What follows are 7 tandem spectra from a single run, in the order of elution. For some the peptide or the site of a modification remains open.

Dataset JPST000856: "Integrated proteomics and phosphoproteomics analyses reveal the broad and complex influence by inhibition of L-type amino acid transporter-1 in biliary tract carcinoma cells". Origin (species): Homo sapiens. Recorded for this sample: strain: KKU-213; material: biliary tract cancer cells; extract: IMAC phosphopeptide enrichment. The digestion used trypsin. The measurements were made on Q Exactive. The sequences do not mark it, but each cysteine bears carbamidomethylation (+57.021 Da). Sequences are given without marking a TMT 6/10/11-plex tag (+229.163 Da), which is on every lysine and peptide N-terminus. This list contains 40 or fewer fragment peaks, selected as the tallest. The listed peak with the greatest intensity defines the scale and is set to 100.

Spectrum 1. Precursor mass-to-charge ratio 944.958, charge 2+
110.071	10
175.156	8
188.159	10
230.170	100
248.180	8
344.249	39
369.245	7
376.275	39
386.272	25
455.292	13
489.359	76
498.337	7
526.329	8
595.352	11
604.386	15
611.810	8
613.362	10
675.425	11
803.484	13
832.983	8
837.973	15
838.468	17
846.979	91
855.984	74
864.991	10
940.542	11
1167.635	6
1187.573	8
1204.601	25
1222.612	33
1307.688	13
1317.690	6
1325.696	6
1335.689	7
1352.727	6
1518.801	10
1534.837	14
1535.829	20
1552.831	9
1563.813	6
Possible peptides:
  RS[Phospho]ASAS[Phospho]HQADIK (probable)
  RSAS[Phospho]AS[Phospho]HQADIK (outside chance)
The peaks do not settle the modification site.
Protein: Delta(14)-sterol reductase LBR (LBR, Q14739)
Protein's organism: Homo sapiens
Precursor neutral mass: 1887.901 Da
Order not fixed by the main ion series: S2-S6
Fragment matches, taking the likeliest candidate: tag ion = 230.170, y2 = 489.359, y1 = 376.275, b1 = 386.272, y3 = 604.386, y5 = 803.484, b2-H3PO4 = 455.292, y6 = 940.542, y4 = 675.425, b4-H3PO4 = 613.362, imm H = 110.071, b3-H3PO4 = 526.329, y9-H3PO4 = 1167.635

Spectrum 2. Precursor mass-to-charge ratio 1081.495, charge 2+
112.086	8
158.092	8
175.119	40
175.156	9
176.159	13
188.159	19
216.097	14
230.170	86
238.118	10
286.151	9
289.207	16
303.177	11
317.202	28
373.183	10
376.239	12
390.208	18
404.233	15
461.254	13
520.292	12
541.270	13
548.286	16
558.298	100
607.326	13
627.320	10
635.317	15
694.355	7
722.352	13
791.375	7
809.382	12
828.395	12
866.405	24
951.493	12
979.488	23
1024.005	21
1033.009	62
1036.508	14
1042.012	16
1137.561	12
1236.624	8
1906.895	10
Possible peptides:
  SSGSSSSGLGTVSNS[Phospho]PASQR (secure)
Protein: Histone lysine demethylase PHF8 (PHF8, Q9UPP1)
Protein's organism: Homo sapiens
Precursor neutral mass: 2160.975 Da
Order not fixed by the main ion series: S13-S15, P16-A17
Fragment matches: y5 = 558.298, tag ion = 230.170, y1 = 175.119, b1 = 317.202, b8 = 866.405, b9 = 979.488, y3 = 390.208, b4 = 548.286, a1 = 289.207, b2 = 404.233, b5 = 635.317, b10 = 1036.508, internal SQ = 216.097, b3 = 461.254, y5-NH3 = 541.270, a5 = 607.326, b6 = 722.352, a4 = 520.292, y8-H3PO4 = 828.395, b11 = 1137.561, a2 = 376.239, b7 = 809.382, a9 = 951.493, y2 = 303.177, y3-NH3 = 373.183, y6-H3PO4 = 627.320, y2-NH3 = 286.151, b12 = 1236.624, imm R-NH3 = 112.086, y1-NH3 = 158.092, a6 = 694.355, b7-H2O = 791.375

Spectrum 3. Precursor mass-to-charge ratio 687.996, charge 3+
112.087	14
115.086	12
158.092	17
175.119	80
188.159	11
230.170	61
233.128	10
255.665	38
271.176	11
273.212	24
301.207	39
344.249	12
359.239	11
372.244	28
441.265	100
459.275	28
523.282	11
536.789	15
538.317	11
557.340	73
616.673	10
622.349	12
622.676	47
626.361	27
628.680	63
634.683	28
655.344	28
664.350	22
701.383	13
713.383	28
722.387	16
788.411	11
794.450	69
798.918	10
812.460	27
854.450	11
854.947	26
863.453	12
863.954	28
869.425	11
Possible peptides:
  AAS[Phospho]PYSQRPAS[Phospho]PTAIR (probable)
  AASPYS[Phospho]QRPAS[Phospho]PTAIR (outside chance)
The peaks do not settle the modification site.
Protein: Plakophilin-4 (PKP4, Q99569)
Protein's organism: Homo sapiens
Precursor neutral mass: 2060.966 Da
Order not fixed by the main ion series: S3-S11, P12-T13, A14-I15
Fragment matches, taking the likeliest candidate: b3-H3PO4 = 441.265, y1 = 175.119, y5 = 557.340, y8-H3PO4 = 794.450, tag ion = 230.170, b1 = 301.207, y13-H3PO4²⁺ = 713.383, b2 = 372.244, y6-H3PO4 = 626.361, a1 = 273.212, y1-NH3 = 158.092, b8-H3PO4²⁺ = 536.789, imm R-NH3 = 112.087, b5-H3PO4 = 701.383, a2 = 344.249, y3 = 359.239, y2-NH3 = 271.176, b6-H3PO4 = 788.411, b4-H3PO4 = 538.317

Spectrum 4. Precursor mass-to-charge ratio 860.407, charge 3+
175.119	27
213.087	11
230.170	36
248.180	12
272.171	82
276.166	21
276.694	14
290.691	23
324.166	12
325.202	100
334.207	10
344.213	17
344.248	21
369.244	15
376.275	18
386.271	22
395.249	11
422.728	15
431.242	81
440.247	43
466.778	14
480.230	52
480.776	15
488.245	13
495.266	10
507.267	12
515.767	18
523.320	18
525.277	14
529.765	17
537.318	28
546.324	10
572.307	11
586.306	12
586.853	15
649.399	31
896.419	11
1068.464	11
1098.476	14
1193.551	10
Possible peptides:
  RPPS[Phospho]PDVIVLSDNEQPSS[Phospho]PR (probable)
  RPPS[Phospho]PDVIVLSDNEQPS[Phospho]SPR (outside chance)
The peaks do not settle the modification site.
Protein: Transcriptional repressor p66-alpha (GATAD2A, Q86YP4)
Protein's organism: Homo sapiens
Precursor neutral mass: 2578.199 Da
Order not fixed by the main ion series: S4-D6, V9-S18
Fragment matches, taking the likeliest candidate: b4-H3PO4²⁺ = 325.202, y2 = 272.171, b6-H3PO4²⁺ = 431.242, b6²⁺ = 480.230, tag ion = 230.170, b4-H3PO4 = 649.399, b8-H3PO4²⁺ = 537.318, y1 = 175.119, b3²⁺ = 290.691, b1 = 386.271, b7²⁺ = 529.765, b7-H3PO4²⁺ = 480.776, b9-H3PO4²⁺ = 586.853, y5-H3PO4 = 525.277, y10-H3PO4 = 1098.476, b8²⁺ = 586.306, y8-H3PO4 = 896.419, internal PD = 213.087

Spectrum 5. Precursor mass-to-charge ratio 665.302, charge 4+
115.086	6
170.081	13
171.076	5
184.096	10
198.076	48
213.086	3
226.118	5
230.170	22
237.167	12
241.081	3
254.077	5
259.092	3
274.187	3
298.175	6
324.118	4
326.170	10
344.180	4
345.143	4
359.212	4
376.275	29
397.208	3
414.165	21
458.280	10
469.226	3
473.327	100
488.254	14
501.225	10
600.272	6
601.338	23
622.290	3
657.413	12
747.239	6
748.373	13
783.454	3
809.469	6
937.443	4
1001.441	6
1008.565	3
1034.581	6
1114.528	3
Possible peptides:
  EELM[Oxidation]SSDLEETAGST[Phospho]S[Phospho]IPK (outside chance)
  EELM[Oxidation]SSDLEETAGS[Phospho]T[Phospho]SIPK (outside chance)
  EELM[Oxidation]SS[Phospho]DLEETAGST[Phospho]SIPK (outside chance)
  EELM[Oxidation]S[Phospho]S[Phospho]DLEETAGSTSIPK (outside chance)
The peaks do not settle the modification site.
Precursor neutral mass: 2657.179 Da
Fragment matches, taking the likeliest candidate: y2 = 473.327, y1 = 376.275, b3 = 601.338, tag ion = 230.170, b2 = 488.254, b4 = 748.373, y2²⁺ = 237.167, b1 = 359.212, internal EE-H2O = 241.081, internal EE = 259.092

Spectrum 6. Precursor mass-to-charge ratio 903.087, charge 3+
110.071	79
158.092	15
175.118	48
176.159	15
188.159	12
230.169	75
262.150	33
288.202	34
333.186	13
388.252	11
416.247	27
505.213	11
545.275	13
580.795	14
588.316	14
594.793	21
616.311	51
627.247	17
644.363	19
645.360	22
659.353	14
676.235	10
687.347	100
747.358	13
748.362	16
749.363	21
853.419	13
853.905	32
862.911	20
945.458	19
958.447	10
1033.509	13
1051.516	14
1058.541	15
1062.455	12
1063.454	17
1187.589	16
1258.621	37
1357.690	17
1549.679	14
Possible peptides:
  EEGAAPS[Phospho]PTHVAELATM[Oxidation]EVESAR (favoured)
  EEGAAPSPT[Phospho]HVAELATM[Oxidation]EVESAR (outside chance)
The peaks do not settle the modification site.
Protein: Sorting nexin-15 (SNX15, Q9NRS6)
Protein's organism: Homo sapiens
Precursor neutral mass: 2706.239 Da
Fragment matches, taking the likeliest candidate: b5 = 687.347, imm H = 110.071, tag ion = 230.169, b4 = 616.311, y1 = 175.118, y12-CH4SO = 1258.621, b10-H3PO4²⁺ = 594.793, y9-CH4SO = 945.458, y13-CH4SO = 1357.690, y11-CH4SO = 1187.589, y10-CH4SO = 1058.541, y1-NH3 = 158.092, a4 = 588.316, b9-H3PO4 = 1051.516, a5 = 659.353, y3 = 333.186, b7-H3PO4 = 853.419, b3 = 545.275

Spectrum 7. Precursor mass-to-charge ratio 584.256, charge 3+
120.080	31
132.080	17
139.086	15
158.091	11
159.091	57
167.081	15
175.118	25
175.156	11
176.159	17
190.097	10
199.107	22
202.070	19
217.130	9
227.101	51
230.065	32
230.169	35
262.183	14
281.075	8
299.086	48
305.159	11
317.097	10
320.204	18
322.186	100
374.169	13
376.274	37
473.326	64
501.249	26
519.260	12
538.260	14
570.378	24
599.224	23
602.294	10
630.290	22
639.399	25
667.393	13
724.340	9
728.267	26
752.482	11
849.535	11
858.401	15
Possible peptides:
  SS[Phospho]DELDAWTDFR (favoured)
  S[Phospho]SDELDAWTDFR (outside chance)
The peaks do not settle the modification site.
Protein: Forkhead box protein O3 (FOXO3, O43524)
Protein's organism: Homo sapiens
Precursor neutral mass: 1749.746 Da
Fragment matches, taking the likeliest candidate: y2 = 322.186, imm W = 159.091, tag ion = 230.169, imm F = 120.080, b4 = 728.267, b3-H3PO4 = 501.249, y1 = 175.118, b3 = 599.224, b4-H3PO4 = 630.290, b6-H3PO4 = 858.401, y4 = 538.260, y1-NH3 = 158.091, y2-NH3 = 305.159, y5 = 724.340